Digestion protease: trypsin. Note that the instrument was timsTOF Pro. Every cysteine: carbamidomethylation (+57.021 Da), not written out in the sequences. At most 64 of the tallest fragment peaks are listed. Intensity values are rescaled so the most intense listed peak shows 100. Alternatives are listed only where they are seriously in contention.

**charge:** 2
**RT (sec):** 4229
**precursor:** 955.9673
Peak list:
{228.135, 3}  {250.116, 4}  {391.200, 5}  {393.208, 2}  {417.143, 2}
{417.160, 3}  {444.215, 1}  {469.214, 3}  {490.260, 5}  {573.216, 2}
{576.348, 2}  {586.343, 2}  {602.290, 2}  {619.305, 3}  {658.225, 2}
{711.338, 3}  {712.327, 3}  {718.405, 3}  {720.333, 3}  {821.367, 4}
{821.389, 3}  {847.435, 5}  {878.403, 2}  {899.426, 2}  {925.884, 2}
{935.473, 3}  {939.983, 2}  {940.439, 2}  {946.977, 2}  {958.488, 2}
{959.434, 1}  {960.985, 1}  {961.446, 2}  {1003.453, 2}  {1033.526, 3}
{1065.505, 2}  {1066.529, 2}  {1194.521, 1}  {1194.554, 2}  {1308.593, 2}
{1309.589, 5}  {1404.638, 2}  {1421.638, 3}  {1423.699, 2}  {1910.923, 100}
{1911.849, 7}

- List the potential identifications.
  INYVINEMITNHMYR, 99%

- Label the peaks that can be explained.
  228.135  b2+
391.200  b3+
469.214  y3+
490.260  b4+
711.338  y11++
720.333  y5+
821.367  y6+
899.426  y14++
946.977  precursor-H2O++
1065.505  y8+
1194.554  y9+
1308.593  y10+
1404.638  y11-NH3+
1910.923  precursor+